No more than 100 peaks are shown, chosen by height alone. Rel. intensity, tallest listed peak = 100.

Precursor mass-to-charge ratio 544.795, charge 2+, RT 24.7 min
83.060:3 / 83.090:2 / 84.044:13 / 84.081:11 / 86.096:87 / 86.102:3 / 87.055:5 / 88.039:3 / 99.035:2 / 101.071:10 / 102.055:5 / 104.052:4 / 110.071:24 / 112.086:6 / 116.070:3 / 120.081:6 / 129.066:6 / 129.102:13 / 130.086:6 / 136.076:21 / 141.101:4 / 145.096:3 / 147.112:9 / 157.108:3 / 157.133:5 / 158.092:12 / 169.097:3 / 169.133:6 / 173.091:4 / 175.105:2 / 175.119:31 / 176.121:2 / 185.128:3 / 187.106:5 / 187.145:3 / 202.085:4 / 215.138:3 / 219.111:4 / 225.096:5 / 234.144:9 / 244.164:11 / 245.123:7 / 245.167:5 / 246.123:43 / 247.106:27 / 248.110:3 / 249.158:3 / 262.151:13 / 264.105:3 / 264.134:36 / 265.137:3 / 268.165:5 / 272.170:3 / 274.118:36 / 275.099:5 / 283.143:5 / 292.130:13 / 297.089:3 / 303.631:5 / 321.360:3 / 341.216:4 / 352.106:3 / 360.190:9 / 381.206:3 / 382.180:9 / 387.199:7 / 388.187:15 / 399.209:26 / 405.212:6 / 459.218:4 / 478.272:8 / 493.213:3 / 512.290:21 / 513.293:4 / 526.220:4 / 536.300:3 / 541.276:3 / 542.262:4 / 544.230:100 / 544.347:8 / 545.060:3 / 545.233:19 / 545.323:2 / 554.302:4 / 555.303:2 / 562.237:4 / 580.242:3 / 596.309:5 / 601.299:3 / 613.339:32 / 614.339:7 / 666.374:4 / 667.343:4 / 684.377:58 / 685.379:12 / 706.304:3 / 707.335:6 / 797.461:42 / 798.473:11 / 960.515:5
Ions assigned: 175.119 is y1 | 262.151 is y2 | 399.209 is y3 | 512.290 is y4 | 613.339 is y5 | 684.377 is y6 | 797.461 is y7 | 960.515 is y8 | 292.130 is b2 | 405.212 is b3 | 157.108 is y1-H2O | 158.092 is y1-NH3 | 245.123 is y2-NH3 | 382.180 is y3-NH3 | 596.309 is y5-NH3 | 666.374 is y6-H2O | 667.343 is y6-NH3 | 274.118 is b2-H2O | 275.099 is b2-NH3 | 387.199 is b3-H2O | 388.187 is b3-NH3 | 459.218 is b4-NH3 | 101.071 is a1 | 264.134 is a2 | 145.096 is int. AT-CO | 157.133 is int. IA-CO | 173.091 is int. AT | 185.128 is int. IA | 187.145 is int. TI-CO | 215.138 is int. TI | 225.096 is int. HS | 84.044 is Imm-Q-NH3 | 86.096 is Imm-L/I | 110.071 is Imm-H | 112.086 is Imm-R-NH3 | 136.076 is Imm-Y | 176.121 is y1 isotope | 265.137 is a2 isotope | 513.293 is y4 isotope | 614.339 is y5 isotope | 685.379 is y6 isotope
First choice: QYIATIHSR (99%)
Formula: C48H77N15O14 | Share of listed intensity explained: 58% | Bond coverage: 8 of 8 | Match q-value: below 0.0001 | Species: Homo sapiens | Precursor neutral mass: 1087.575 Da | Stretches of unproven order: none

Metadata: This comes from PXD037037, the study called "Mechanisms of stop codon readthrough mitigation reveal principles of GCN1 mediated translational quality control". Species listed for the study: Caenorhabditis elegans and Homo sapiens. Peptides were produced with trypsin as the protease. The peptide ions were fragmented by HCD; the mass spectrometer was Q Exactive HF.